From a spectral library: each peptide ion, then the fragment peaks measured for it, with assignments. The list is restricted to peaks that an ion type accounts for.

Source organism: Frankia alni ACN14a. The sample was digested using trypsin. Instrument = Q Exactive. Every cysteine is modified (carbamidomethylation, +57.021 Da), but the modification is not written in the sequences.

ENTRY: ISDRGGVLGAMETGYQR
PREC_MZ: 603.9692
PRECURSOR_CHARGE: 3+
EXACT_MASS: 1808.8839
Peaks
- 136.08 | 100 imm(Y),
- 158.09 | 5 y1-17,
- 173.13 | 47 a2,
- 175.12 | 86 y1,
- 183.11 | 11 b2-18,
- 201.12 | 23 b2,
- 286.15 | 7 y2-17,
- 303.18 | 8 y2,
- 419.24 | 10 b9-18^2,
- 466.24 | 5 y3,
- 523.26 | 42 y4,
- 586.29 | 5 b6,
- 624.31 | 69 y5,
- 685.36 | 32 b7,
- 735.34 | 16 y6-18,
- 753.35 | 50 y6,
- 798.46 | 15 b8,
- 848.90 | 11 y16^2,
- 855.47 | 29 b9,
- 866.38 | 5 y7-18,
- 884.39 | 30 y7,
- 898.51 | 20 a10,
- 926.50 | 54 b10,
- 1012.45 | 17 y9,
- 1029.55 | 8 a11,
- 1057.53 | 10 b11
END
Probability: 99%

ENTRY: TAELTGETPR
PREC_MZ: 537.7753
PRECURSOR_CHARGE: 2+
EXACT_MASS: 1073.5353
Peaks
- 84.05 | 5 imm(E-18),
- 86.10 | 32 imm(L/I),
- 102.06 | 14 imm(E),
- 112.09 | 5 imm(R-17),
- 145.10 | 85 a2,
- 155.08 | 3 b2-18,
- 159.08 | 4 int(TG),
- 173.09 | 100 b2,
- 175.12 | 31 y1,
- 197.13 | 7 int(LT-18),
- 201.09 | 9 int(AE),
- 215.14 | 11 int(LT),
- 243.13 | 7 int(EL),
- 255.15 | 9 y2-17,
- 272.17 | 12 y2,
- 274.14 | 2 a3,
- 284.12 | 5 b3-18,
- 302.13 | 49 b3,
- 314.17 | 4 int(AEL),
- 330.67 | 5 y6^2,
- 373.22 | 18 y3,
- 415.22 | 4 b4,
- 502.26 | 6 y4,
- 559.28 | 52 y5,
- 642.33 | 2 y6-18,
- 660.33 | 82 y6,
- 773.42 | 42 y7,
- 884.45 | 6 y8-18,
- 902.46 | 40 y8,
- 973.49 | 2 y9
END
Probability: 99%

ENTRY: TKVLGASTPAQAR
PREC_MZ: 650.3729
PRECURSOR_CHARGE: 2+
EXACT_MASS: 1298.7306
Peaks
- 112.09 | 3 imm(R-17),
- 157.11 | 2 y1-18,
- 171.11 | 2 int(LG),
- 175.12 | 18 y1,
- 185.16 | 6 int(VL-28),
- 212.14 | 10 b2-18,
- 213.16 | 3 int(VL),
- 230.15 | 55 b2,
- 270.18 | 2 int(VLG),
- 311.21 | 18 b3-18,
- 329.22 | 40 b3,
- 341.26 | 3 int(KVL),
- 398.27 | 2 int(KVLG),
- 414.31 | 2 a4,
- 442.30 | 18 b4,
- 499.32 | 2 b5,
- 525.28 | 4 y5-17,
- 542.30 | 22 y5,
- 570.36 | 6 b6,
- 643.35 | 7 y6,
- 730.39 | 27 y7,
- 801.42 | 18 y8,
- 858.44 | 100 y9,
- 971.53 | 89 y10,
- 1070.60 | 56 y11
END
Probability: 99%

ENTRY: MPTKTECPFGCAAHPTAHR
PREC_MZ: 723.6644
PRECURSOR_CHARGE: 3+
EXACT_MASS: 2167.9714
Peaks
- 175.12 | 31 y1,
- 199.11 | 4 int(PT),
- 201.11 | 4 a2,
- 209.10 | 11 int(AH),
- 229.10 | 4 b2,
- 230.15 | 13 int(TK),
- 327.20 | 7 int(PTK),
- 330.15 | 5 b3,
- 359.69 | 7 y6^2,
- 539.25 | 4 y10^2,
- 564.30 | 5 y5-17,
- 581.32 | 100 y5,
- 661.31 | 31 y12^2,
- 679.98 | 14 y18^3,
- 717.66 | 6 precursor-18^3,
- 718.37 | 24 y6,
- 732.83 | 5 y13-17^2,
- 741.33 | 18 y13^2,
- 789.41 | 14 y7,
- 805.86 | 6 y14^2,
- 856.37 | 22 y15^2,
- 860.45 | 6 y8,
- 920.43 | 16 y16^2,
- 970.95 | 19 y17^2,
- 1019.49 | 4 y18^2,
- 1020.48 | 6 y9,
- 1077.51 | 7 y10,
- 1321.60 | 5 y12,
- 1451.64 | 5 b13
END
Probability: 99%